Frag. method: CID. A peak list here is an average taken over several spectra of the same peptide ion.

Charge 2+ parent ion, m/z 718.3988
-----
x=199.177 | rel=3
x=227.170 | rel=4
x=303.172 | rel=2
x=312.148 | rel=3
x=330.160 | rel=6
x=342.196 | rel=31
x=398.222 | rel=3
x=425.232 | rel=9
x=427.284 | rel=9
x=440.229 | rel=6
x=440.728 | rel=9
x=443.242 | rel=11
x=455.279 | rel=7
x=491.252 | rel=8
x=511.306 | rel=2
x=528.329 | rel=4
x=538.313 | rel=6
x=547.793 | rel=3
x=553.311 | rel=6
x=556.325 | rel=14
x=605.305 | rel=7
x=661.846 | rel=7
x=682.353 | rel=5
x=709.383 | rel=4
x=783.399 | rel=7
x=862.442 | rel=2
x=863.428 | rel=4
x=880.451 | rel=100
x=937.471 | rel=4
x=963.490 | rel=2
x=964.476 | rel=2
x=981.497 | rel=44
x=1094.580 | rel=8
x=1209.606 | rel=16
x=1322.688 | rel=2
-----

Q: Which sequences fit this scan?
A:
  ILDITPTEIHQR (firm)

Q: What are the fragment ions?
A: a2 199.18, b2 227.17, y2 303.17, internal DIT-H2O 312.15, internal DIT 330.16, b3 342.20, a4 427.28, y3 440.23, y7^2 440.73, internal LDIT 443.24, b4 455.28, y8^2 491.25, a5 528.33, b5-H2O 538.31, y9^2 547.79, y4 553.31, b5 556.33, y10^2 605.31, y11^2 661.85, y5 682.35, prec-H2O^2 709.38, y6 783.40, y7-H2O 862.44, y7-NH3 863.43, y7 880.45, y8-H2O 963.49, y8-NH3 964.48, y8 981.50, y9 1094.58, y10 1209.61, y11 1322.69

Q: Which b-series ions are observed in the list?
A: b2, b3, b4 and b5.

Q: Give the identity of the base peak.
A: The identity of the m/z 880.451 peak is y7: the last 7 residues (PTEIHQR), charge 1+.